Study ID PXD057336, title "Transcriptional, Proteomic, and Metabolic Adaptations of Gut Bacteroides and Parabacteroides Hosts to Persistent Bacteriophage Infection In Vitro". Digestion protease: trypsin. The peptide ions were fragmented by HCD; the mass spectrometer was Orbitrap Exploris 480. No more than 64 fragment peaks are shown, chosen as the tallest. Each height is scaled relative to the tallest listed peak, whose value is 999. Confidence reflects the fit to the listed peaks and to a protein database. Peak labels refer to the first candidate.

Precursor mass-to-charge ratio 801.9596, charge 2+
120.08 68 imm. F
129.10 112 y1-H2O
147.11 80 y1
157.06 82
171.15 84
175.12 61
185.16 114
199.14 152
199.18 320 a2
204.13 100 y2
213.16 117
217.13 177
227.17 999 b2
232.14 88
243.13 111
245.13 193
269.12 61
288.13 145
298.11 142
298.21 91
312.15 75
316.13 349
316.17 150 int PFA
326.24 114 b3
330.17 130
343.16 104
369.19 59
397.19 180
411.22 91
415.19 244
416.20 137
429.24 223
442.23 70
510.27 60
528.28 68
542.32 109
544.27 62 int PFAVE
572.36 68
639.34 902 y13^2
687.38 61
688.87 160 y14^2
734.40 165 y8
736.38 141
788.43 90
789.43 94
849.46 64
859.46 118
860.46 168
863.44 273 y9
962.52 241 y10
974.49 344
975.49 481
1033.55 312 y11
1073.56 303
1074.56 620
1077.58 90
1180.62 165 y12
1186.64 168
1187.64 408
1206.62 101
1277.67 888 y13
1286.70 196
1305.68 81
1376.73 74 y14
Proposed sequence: ILVPFAVESSLSGVGK [0.99]
Modified residues: none
Formula: C74H123N17O22
Theoretical neutral mass: 1601.9029 Da
Explained intensity: 42%
Residues the ladder does not order: S9-V14
Looks chimeric with: EWVIVDATDQVLGR, charge 2, m/z 800.92; its peaks: 175.12: y1 | 232.14: y2 | 316.13: b2 | 528.28: b4 | 788.43: y7 | 859.46: y8 | 974.49: y9 | 1073.56: y10 | 1186.64: y11